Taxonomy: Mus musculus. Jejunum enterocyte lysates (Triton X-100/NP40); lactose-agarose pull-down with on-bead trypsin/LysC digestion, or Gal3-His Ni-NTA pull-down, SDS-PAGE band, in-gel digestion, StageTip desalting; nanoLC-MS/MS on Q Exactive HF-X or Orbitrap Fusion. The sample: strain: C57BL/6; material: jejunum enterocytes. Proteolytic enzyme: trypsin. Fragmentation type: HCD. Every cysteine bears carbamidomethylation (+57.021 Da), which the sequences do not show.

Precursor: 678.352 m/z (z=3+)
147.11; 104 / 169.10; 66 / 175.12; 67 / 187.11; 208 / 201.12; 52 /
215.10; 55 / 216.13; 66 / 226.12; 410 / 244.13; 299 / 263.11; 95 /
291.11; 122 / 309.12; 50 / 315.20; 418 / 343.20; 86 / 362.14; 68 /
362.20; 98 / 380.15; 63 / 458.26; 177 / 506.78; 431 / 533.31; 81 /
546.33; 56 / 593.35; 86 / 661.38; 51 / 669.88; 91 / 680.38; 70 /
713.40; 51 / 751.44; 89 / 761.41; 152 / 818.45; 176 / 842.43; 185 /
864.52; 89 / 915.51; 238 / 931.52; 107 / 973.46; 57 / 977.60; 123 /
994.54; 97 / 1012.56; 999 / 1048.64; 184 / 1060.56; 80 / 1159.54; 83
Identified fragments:
842.43: b(7)
458.26: y(4)-NH3
761.41: y(7)
931.52: y(9)
147.11: y(1)
362.20: y(3)
1159.54: b(10)
1060.56: y(10)
973.46: b(8)
546.33: y(5)
713.40: b(6)
Match: LRDISQEMEGLSQALSQK (prob. 0.99)
PTMs: none
Theoretical neutral mass: 2032.0259 Da
Share of listed intensity explained: 19%
Bond coverage: 9 of 17
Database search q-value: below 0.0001
Precursor neutral mass: 2032.034 Da
Likely also present: VSGVPPPQIFWK, charge 2, m/z 677.88; its peaks: b(2) 187.11, b(3) 244.13, b(4) 343.20, y(6) 818.45, y(7) 915.51, y(8) 1012.56